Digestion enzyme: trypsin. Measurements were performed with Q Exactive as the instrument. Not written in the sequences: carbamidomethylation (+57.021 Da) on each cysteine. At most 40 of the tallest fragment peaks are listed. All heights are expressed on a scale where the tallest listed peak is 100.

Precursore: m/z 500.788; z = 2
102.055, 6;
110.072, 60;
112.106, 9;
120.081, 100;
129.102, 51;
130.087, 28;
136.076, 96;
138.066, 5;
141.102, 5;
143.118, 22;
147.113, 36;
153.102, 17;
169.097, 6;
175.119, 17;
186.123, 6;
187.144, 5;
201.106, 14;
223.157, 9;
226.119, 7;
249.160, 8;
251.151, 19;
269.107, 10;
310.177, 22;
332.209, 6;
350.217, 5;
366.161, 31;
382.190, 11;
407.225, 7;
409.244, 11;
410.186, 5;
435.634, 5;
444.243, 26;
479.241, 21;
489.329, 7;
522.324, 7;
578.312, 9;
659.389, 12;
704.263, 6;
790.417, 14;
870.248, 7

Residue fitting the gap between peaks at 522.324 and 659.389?
A residue mass of 137.059, that of histidine (H), matches the observed gap of 137.065.

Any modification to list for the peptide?
The answer is no.

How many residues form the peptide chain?
It contains 8 residues.

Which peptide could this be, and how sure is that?
- IPMHIVYK (99%)

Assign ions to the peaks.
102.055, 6 [unknown];
110.072, 60 [immonium H];
112.106, 9 [unknown];
120.081, 100 [unknown];
129.102, 51 [y_1-H2O+];
130.087, 28 [y_1-NH3+];
136.076, 96 [immonium Y];
138.066, 5 [unknown];
141.102, 5 [unknown];
143.118, 22 [unknown];
147.113, 36 [y_1+];
153.102, 17 [unknown];
169.097, 6 [unknown];
175.119, 17 [unknown];
186.123, 6 [unknown];
187.144, 5 [unknown];
201.106, 14 [unknown];
223.157, 9 [internal HI-CO];
226.119, 7 [unknown];
249.160, 8 [unknown];
251.151, 19 [internal HI];
269.107, 10 [internal MH];
310.177, 22 [y_2+];
332.209, 6 [unknown];
350.217, 5 [internal HIV];
366.161, 31 [internal PMH];
382.190, 11 [internal MHI];
407.225, 7 [unknown];
409.244, 11 [y_3+];
410.186, 5 [unknown];
435.634, 5 [unknown];
444.243, 26 [y_7++];
479.241, 21 [b_4+];
489.329, 7 [unknown];
522.324, 7 [y_4+];
578.312, 9 [internal PMHIV];
659.389, 12 [y_5+];
704.263, 6 [unknown];
790.417, 14 [y_6+];
870.248, 7 [unknown]

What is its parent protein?
prolyl oligopeptidase (TPE_0822, S5ZYW0, Treponema pedis), residues 435 to 442.

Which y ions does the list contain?
y1, y2, y3, y4, y5, y6 and y7.

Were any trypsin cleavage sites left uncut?
Count: 0.